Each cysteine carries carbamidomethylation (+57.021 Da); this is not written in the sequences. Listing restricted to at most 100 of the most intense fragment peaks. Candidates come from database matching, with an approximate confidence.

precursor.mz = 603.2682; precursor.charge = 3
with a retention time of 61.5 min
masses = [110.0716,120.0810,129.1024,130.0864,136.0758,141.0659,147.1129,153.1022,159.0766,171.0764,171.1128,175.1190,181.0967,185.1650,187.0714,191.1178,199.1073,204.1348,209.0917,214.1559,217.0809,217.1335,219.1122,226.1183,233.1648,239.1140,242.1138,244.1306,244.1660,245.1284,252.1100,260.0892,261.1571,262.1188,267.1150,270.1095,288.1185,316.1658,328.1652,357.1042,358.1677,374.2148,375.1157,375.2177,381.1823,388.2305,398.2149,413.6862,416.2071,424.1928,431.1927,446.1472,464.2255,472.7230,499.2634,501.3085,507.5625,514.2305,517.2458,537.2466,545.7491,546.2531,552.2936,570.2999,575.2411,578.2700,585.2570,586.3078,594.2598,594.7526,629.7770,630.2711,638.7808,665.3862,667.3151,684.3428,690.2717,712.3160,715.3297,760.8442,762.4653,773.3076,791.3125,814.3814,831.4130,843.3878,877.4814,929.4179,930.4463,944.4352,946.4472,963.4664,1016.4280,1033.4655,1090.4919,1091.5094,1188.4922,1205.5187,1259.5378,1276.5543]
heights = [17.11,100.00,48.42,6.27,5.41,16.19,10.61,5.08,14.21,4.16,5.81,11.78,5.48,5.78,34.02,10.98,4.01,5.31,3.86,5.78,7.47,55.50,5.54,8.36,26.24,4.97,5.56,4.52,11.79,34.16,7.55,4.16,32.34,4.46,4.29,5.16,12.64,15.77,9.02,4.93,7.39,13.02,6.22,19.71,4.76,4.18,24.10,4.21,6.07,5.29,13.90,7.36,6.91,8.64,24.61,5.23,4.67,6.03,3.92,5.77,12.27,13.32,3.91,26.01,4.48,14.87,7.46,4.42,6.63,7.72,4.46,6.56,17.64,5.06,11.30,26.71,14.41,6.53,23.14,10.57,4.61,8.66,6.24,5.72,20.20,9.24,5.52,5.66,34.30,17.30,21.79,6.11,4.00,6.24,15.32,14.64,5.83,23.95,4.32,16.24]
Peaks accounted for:
147.1129: y(1) +K
261.1571: y(2) +N
398.2149: y(3) +H
499.2634: y(4) +T
570.2999: y(5) +A
684.3428: y(6) +N
831.4130: y(7) +F
416.2071: y(7)²⁺
946.4472: y(8) +D
1033.4655: y(9) +S
1090.4919: y(10) +G
545.7491: y(10)²⁺
1205.5187: y(11) +N(+0.98)
1276.5543: y(12) +A
638.7808: y(12)²⁺
712.3160: y(13)²⁺ +F
760.8442: y(14)²⁺ +P
507.5625: y(14)³⁺
187.0714: b(2) +AD
288.1185: b(3) +T
129.1024: y(1)-H2O
130.0864: y(1)-NH3
244.1306: y(2)-NH3
552.2936: y(5)-H2O
667.3151: y(6)-NH3
814.3814: y(7)-NH3
929.4179: y(8)-NH3
1188.4922: y(11)-NH3
594.2598: y(11)-H2O²⁺
594.7526: y(11)-NH3²⁺
1259.5378: y(12)-NH3
629.7770: y(12)-H2O²⁺
630.2711: y(12)-NH3²⁺
270.1095: b(3)-H2O
514.2305: b(5)-H2O
159.0766: a(2)
171.1128: int. TP-CO
181.0967: int. TP-H2O
191.1178: int. FA-CO
199.1073: int. TP
217.0809: int. DT
217.1335: int. PF-CO
219.1122: int. FA
239.1140: int. TH
245.1284: int. PF
252.1100: int. HN
260.0892: int. N(+0.98)GS
262.1188: int. FN
316.1658: int. PFA
375.1157: int. N(+0.98)GSD
424.1928: int. NATH
431.1927: int. PFAN(+0.98)
110.0716: H immonium
120.0810: F immonium
546.2531: y(10)²⁺+i
Top hit: ADTPFAN(+0.98)GSDFNATHNK
Confidence: 99%
Competing matches: -
Modified residues: deamidation on N7; Explained intensity: 67%; Cleavages seen: 15 of 16; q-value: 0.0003; Protein: 5'-nucleotidase SurE (surE, A0AAI8MLN5); Protein positions: 220-236

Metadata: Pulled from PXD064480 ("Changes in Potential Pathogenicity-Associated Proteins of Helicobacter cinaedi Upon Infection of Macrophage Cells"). The sample was obtained from Helicobacter cinaedi CCUG 18818 = ATCC BAA-847. Recorded for this sample: strain: ATCC BAA-847. The proteins had been digested by trypsin. MS/MS acquired on Q Exactive HF.